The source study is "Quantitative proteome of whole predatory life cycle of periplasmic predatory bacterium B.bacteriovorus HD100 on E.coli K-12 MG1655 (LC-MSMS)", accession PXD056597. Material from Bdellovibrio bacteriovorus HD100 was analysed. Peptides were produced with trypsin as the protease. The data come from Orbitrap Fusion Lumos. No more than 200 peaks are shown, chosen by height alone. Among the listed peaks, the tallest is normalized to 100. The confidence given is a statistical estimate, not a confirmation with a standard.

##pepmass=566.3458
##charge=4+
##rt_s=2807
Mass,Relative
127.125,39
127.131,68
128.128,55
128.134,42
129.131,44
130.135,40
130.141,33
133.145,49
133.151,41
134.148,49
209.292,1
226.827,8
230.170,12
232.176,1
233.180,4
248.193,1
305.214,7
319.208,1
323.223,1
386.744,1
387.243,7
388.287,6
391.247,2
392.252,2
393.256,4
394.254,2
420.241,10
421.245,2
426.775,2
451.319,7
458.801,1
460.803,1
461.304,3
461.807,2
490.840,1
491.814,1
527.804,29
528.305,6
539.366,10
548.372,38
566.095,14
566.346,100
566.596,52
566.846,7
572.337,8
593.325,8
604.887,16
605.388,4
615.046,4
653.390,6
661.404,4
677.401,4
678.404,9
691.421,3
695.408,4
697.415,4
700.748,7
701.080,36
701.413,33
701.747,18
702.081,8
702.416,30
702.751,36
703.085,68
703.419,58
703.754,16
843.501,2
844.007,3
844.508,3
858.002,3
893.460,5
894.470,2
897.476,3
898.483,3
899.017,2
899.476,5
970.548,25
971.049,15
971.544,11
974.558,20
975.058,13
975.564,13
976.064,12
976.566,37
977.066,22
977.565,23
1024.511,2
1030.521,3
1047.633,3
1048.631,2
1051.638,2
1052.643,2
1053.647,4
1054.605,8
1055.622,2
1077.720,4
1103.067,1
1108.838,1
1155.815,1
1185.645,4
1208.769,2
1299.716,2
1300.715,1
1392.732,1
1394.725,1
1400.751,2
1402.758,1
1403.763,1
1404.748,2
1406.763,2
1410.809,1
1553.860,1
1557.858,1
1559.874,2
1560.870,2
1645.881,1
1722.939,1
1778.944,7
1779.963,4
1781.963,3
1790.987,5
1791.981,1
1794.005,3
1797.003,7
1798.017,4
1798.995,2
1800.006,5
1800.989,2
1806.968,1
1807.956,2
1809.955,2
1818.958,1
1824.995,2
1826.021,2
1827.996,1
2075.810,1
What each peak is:
451.32 y1 +K[+304.2071]
548.37 y2 +P
490.84 y3(2+) +K[+304.2071]
1077.72 y4 +P
539.37 y4(2+)
1208.77 y5 +M
604.89 y5(2+)
615.05 y8(3+) +K[+304.2071]SD
420.24 b1 +[+304.2071]-D
426.78 b2(2+) +K[+304.2071]
1054.61 b4 +SD
527.80 b4(2+)
1185.65 b5 +M
593.33 b5(2+)
858.00 b7(2+) +PK[+304.2071]
572.34 b7(3+)
653.39 y6-H2O(2+)
566.35 precursor(4+)
661.40 internal MPK[+304.2071]
305.21 intact tag
127.13 reporter
127.13 reporter
128.13 reporter
128.13 reporter
129.13 reporter
130.14 reporter
130.14 reporter
133.15 reporter
133.15 reporter
134.15 reporter
421.25 b1+i
528.31 b4(2+)+i
566.60 precursor(4+)+i
566.85 precursor(4+)+2i
605.39 y5(2+)+i
Proposed sequence: [+304.2071]-DK[+304.2071]SDMPK[+304.2071]PK[+304.2071]
Confidence in the match: high
Competing matches: none in contention
Formula: C76[13C]28H176N16[15N]8O27S
Theoretical neutral mass: 2261.3560 Da
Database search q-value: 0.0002
Protein's organism: Bdellovibrio bacteriovorus
Order not fixed by the main ion series: S3-D4